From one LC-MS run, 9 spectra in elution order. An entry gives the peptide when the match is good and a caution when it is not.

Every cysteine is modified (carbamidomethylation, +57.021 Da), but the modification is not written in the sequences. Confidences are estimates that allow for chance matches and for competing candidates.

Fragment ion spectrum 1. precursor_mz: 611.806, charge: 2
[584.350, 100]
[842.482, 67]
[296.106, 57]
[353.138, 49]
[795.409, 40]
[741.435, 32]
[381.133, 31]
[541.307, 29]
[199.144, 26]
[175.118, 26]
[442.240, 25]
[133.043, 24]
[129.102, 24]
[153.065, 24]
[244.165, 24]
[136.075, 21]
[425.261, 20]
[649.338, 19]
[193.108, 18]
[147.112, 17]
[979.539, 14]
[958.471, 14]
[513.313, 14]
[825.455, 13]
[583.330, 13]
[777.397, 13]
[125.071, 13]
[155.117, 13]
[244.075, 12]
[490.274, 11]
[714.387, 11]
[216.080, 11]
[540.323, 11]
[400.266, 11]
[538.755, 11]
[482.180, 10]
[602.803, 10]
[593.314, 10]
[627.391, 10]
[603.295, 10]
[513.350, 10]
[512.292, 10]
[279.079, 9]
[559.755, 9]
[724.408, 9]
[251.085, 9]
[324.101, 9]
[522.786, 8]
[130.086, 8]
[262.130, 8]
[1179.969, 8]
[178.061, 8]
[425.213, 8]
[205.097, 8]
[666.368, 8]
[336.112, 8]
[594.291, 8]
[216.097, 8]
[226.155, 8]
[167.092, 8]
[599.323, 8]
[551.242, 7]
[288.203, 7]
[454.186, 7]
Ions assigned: y1 +K 147.112; y2 +P 244.165; y3 +R 400.266; y4 +L 513.350; y5 +N 627.391; y6 +N 741.435; y7 +T 842.482; y8 +H 979.539; y8^2 490.274; b2 +[Delta:H(2)C(2)]-CG 244.075; b3 +H 381.133; b4 +T 482.180; b9^2 538.755; y1-18 129.102; y1-17 130.086; y2-18 226.155; y6-17 724.408; y7-17 825.455; a2 216.080; a3 353.138; a4 454.186; precursor-18^2 602.803; precursor-17^2 603.295; imm C(cam) 133.043
Leading candidate: [Delta:H(2)C(2)]-CGHTNNLRPK
Reliability: highly likely, 90%
Alternatives: none in contention
Order taken from the database: C1-G2

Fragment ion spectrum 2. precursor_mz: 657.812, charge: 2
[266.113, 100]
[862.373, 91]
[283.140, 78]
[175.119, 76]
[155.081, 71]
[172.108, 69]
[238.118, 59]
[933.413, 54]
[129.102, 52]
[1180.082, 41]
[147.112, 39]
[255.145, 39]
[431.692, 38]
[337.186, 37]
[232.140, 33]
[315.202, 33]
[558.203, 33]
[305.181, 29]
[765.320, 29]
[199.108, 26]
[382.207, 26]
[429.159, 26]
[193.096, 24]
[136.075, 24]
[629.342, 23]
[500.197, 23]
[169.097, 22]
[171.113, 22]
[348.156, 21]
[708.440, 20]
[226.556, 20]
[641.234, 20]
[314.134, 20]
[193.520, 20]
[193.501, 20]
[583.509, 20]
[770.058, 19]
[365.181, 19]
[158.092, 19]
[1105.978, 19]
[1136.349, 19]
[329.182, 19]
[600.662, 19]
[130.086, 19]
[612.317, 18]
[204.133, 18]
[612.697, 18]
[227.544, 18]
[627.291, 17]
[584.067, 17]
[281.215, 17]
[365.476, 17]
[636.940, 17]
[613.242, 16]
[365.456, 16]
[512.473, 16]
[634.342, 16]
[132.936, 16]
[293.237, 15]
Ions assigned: y1 +K 147.112; y2 +G 204.133; y3 +T 305.181; y7 765.320; y8 +P 862.373; y8^2 431.692; y9 +A 933.413; b1 +[Delta:H(2)C(2)]-Q 155.081; b2 +Q 283.140; b3 +V 382.207; y1-18 129.102; y1-17 130.086; b2-17 266.113; b3-17 365.181; a2 255.145; int. PTD 314.134; int. PTDD 429.159; int. PTDDE 558.203
Leading candidate: [Delta:H(2)C(2)]-QQVAPTDDETGK
Reliability: highly likely, 90%
Alternatives: none in contention
Order taken from the database: T6-E9

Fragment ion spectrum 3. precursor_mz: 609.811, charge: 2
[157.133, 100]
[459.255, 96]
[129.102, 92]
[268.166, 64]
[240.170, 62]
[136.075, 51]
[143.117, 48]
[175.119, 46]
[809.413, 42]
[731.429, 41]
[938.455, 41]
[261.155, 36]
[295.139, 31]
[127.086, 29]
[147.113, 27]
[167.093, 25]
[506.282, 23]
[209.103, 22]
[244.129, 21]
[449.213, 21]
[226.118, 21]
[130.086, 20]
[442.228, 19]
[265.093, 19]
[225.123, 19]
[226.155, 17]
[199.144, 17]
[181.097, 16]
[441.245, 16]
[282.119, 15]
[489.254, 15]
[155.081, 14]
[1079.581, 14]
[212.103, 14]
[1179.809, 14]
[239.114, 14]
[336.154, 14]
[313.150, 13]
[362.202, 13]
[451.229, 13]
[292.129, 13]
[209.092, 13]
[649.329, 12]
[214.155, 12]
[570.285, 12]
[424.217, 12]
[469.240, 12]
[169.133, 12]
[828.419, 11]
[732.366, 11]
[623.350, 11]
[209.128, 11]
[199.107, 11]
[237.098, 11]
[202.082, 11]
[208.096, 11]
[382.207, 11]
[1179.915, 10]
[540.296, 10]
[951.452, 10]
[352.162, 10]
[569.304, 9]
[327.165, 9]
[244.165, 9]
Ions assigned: y1 +K 147.113; y2 +N 261.155; y3 +T 362.202; y4 +P 459.255; y8 951.452; b2 +[Delta:H(2)C(2)]-LQ 268.166; b3 +N 382.207; b4 +S 469.240; y1-18 129.102; y1-17 130.086; y2-17 244.129; y4-18 441.245; y4-17 442.228; y5-18 569.304; y5-17 570.285; y6-18 732.366; b4-18 451.229; a2 240.170; int. PTN-18 295.139; int. PTN 313.150; int. QPT 327.165; imm Y 136.075
Leading candidate: [Delta:H(2)C(2)]-LQNSYQPTNK
Reliability: highly likely, 90%
Alternatives: none in contention
Order taken from the database: L1-Q2, Y5-Q6

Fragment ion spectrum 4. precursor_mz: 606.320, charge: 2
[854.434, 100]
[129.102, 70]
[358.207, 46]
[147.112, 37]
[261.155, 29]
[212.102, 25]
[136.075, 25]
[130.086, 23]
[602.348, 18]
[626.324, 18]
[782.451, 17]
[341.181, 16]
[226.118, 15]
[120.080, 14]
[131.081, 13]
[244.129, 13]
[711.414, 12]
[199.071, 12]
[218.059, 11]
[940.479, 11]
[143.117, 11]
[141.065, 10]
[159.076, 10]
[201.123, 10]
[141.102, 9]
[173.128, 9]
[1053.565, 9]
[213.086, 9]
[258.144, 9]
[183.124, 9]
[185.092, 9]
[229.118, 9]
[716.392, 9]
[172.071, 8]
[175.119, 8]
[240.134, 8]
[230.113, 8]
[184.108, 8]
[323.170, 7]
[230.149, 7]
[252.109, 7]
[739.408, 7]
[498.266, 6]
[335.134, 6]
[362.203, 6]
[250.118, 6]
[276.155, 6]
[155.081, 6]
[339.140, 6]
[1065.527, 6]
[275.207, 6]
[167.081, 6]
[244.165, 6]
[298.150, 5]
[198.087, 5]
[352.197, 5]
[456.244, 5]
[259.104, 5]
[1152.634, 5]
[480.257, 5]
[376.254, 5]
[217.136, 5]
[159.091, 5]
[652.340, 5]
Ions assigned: y1 +K 147.112; y2 +N 261.155; y3 +P 358.207; b1 +[Delta:H(2)C(2)]-R 183.124; b2 +D 298.150; b4 +VT 498.266; b5 +Q 626.324; b6 +L 739.408; b7 +D 854.434; b9 +PN 1065.527; y1-18 129.102; y1-17 130.086; y2-17 244.129; y3-17 341.181; b4-18 480.257; a6 711.414
Leading candidate: [Delta:H(2)C(2)]-RDVTQLDPNK
Reliability: highly likely, 90%
Alternatives: none in contention
Order taken from the database: V3-T4

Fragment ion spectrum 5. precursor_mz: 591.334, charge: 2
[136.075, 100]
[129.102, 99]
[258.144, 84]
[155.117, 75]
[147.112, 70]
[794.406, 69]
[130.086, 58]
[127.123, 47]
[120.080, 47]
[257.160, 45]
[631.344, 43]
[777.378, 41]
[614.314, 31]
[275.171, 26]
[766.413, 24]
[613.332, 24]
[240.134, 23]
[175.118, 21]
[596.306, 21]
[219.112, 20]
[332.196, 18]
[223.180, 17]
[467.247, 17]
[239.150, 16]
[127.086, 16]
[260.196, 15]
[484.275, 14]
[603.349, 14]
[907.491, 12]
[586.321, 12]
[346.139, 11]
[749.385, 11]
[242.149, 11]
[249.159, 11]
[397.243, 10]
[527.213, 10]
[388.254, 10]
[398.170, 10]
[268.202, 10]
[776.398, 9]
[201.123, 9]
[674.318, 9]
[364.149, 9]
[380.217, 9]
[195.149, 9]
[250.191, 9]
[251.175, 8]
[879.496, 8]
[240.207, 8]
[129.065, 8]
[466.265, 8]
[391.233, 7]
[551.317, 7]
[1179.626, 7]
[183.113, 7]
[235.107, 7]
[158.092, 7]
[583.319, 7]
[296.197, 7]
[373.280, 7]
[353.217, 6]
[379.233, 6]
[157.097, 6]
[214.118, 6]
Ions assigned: y1 +K 147.112; y2 +Q 275.171; y3 +I 388.254; y4 +Y 551.317; b1 +[Delta:H(2)C(2)]-K 155.117; b2 +L 268.202; b3 +E 397.243; b4 +S 484.275; b5 +F 631.344; b6 +Y 794.406; b7 +I 907.491; y1-18 129.102; y1-17 130.086; y2-18 257.160; y2-17 258.144; b2-18 250.191; b2-17 251.175; b3-18 379.233; b3-17 380.217; b4-18 466.265; b4-17 467.247; b5-18 613.332; b5-17 614.314; b6-18 776.398; b6-17 777.378; a1 127.123; a2 240.207; a5 603.349; a6 766.413; a7 879.496; int. SF 235.107; int. IQ 242.149; int. ESF-18 346.139; int. ESF 364.149; int. SFY 398.170; int. ESFY 527.213; imm F 120.080; imm Y 136.075
Leading candidate: [Delta:H(2)C(2)]-KLESFYIQK
Reliability: highly likely, 90%
Alternatives: none in contention
Order taken from the database: none

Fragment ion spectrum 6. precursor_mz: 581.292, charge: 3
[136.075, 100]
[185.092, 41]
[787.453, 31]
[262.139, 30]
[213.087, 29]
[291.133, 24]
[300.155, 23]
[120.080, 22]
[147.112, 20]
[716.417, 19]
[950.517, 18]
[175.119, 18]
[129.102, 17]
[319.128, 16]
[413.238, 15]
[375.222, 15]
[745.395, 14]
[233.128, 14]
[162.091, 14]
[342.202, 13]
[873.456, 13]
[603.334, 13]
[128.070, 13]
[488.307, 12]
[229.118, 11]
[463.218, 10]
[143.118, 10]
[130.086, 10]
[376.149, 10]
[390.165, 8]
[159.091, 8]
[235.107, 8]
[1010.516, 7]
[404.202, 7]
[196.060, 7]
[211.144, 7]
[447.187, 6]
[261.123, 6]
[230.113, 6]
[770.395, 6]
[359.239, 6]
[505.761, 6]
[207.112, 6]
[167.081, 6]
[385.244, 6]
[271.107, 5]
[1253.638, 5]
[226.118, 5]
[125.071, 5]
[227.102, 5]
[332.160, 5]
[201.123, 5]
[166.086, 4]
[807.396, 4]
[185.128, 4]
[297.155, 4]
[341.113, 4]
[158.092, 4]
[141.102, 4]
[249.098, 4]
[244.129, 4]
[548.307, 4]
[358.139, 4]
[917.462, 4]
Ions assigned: y1 +R 175.119; y3 +AI 359.239; y6 +AWE 745.395; y7 +Q 873.456; y8 +H 1010.516; y8^2 505.761; y11 +GSV 1253.638; b2 +[Delta:H(2)C(2)]-YE 319.128; b3 +A 390.165; y1-17 158.092; a1 162.091; a2 291.133; int. VGS-18 226.118; int. VGS 244.129; int. EAV 300.155; imm Y 136.075; imm W 159.091
Leading candidate: [Delta:H(2)C(2)]-YEAVGSVHQAWEAIR
Reliability: highly likely, 85%
Alternatives: none in contention
Order taken from the database: Y1-E2, G5-V7, A10-E12, A13-I14

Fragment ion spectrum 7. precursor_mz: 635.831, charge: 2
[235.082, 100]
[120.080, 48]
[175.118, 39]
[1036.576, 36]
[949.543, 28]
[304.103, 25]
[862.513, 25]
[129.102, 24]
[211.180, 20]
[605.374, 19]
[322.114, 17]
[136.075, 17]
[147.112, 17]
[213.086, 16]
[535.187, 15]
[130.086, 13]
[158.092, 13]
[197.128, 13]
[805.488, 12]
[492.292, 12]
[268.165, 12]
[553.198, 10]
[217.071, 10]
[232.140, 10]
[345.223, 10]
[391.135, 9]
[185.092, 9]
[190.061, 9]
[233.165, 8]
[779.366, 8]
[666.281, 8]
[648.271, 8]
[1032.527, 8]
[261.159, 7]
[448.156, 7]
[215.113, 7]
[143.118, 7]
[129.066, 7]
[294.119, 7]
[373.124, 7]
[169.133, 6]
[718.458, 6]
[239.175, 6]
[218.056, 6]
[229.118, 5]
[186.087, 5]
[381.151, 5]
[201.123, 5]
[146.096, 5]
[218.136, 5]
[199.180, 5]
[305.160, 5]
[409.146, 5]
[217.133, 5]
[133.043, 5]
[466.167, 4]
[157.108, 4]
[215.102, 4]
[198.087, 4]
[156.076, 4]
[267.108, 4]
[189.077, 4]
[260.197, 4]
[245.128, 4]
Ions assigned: y1 +R 175.118; y2 +G 232.140; y3 +L 345.223; y4 +F 492.292; y5 +L 605.374; y6 +I 718.458; y7 +S 805.488; y8 +G 862.513; y9 +S 949.543; y10 +S 1036.576; b2 +HN[Ammonia-loss] 235.082; b3 +S 322.114; b4 +S 409.146; b5 +G 466.167; b6 +S 553.198; b7 +I 666.281; b8 +L 779.366; y1-18 157.108; y1-17 158.092; y2-17 215.113; b2-18 217.071; b2-17 218.056; b3-18 304.103; b4-18 391.135; b5-18 448.156; b6-18 535.187; b7-18 648.271; a3 294.119; a4 381.151; int. SI 201.123; int. LF-28 233.165; int. LF 261.159; imm F 120.080
Leading candidate: HN[Ammonia-loss]SSGSILFLGR
Reliability: more likely than not, 75%
Alternatives: none in contention

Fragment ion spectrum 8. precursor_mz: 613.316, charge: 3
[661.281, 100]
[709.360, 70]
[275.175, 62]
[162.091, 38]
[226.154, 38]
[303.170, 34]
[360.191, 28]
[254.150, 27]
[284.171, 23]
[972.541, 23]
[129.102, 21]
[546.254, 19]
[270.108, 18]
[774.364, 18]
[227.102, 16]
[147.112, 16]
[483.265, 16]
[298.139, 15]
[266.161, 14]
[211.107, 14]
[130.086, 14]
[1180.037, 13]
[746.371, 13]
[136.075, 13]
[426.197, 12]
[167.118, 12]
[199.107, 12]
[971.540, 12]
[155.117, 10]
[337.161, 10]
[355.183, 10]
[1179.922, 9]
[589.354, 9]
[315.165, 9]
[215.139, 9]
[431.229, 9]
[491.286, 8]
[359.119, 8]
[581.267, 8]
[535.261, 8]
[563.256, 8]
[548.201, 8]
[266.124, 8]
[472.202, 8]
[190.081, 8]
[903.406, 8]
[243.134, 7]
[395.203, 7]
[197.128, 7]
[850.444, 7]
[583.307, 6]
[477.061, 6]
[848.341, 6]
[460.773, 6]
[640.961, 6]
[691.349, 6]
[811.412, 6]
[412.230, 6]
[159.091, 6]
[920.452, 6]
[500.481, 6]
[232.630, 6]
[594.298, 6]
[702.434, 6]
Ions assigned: y1 +K 147.112; y2 +H 284.171; y3 +Q 412.230; y4 +A 483.265; y6 +PE 709.360; y6^2 355.183; b2 +[Delta:H(2)C(2)]-IY 303.170; b3 +G 360.191; b4 +A 431.229; b5 +D 546.254; b6 +D 661.281; b7 +I 774.364; b8 +E 903.406; y1-18 129.102; y1-17 130.086; y2-18 266.161; y3-17 395.203; y5-18 594.298; y6-18 691.349; a2 275.175; a7 746.371; int. PE-28 199.107; int. IE-28 215.139; int. PE 227.102; int. IE 243.134; int. QH 266.124; int. PEA 298.139; int. AQH 337.161; int. GADD 359.119; int. PEAQ 426.197; int. PEAQH 563.256; imm Y 136.075
Leading candidate: [Delta:H(2)C(2)]-IYGADDIELLPEAQHK
Reliability: highly likely, 90%
Alternatives: none in contention
Order taken from the database: I1-Y2, P11-E12

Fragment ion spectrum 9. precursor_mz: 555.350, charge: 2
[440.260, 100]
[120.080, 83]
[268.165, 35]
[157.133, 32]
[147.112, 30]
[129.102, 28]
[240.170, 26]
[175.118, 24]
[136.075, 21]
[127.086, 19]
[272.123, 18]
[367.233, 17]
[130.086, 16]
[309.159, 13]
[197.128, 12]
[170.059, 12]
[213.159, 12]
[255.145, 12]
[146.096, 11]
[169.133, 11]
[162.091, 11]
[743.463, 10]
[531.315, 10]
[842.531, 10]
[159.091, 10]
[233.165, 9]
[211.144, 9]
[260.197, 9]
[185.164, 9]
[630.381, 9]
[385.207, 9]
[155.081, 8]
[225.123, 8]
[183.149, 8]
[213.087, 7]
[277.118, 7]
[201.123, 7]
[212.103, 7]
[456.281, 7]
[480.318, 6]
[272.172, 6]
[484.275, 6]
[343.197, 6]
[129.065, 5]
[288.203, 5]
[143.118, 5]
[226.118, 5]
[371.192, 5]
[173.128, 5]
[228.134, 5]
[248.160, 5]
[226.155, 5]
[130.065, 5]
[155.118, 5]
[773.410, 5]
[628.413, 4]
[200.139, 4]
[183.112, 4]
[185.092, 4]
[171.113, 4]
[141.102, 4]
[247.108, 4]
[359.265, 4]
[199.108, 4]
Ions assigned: y1 +K 147.112; y2 +L 260.197; y3 +V 359.265; y5 +GD 531.315; y6 +V 630.381; y7 +L 743.463; y8 +V 842.531; b2 +[Delta:H(2)C(2)]-LQ 268.165; b3 +V 367.233; b4 +L 480.318; y1-18 129.102; y1-17 130.086; y4-18 456.281; a2 240.170; int. VGD 272.123; int. VGDV 371.192; int. LVGD 385.207
Leading candidate: [Delta:H(2)C(2)]-LQVLVGDVLK
Reliability: highly likely, 90%
Alternatives: none in contention
Order taken from the database: L1-Q2, G6-D7

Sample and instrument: The biological material was derived from Homo sapiens. Experimental condition: strain: OCI-AML5; material: cells. Digestion was done with trypsin. Instrument used: Q Exactive HF. Fragmentation used: HCD.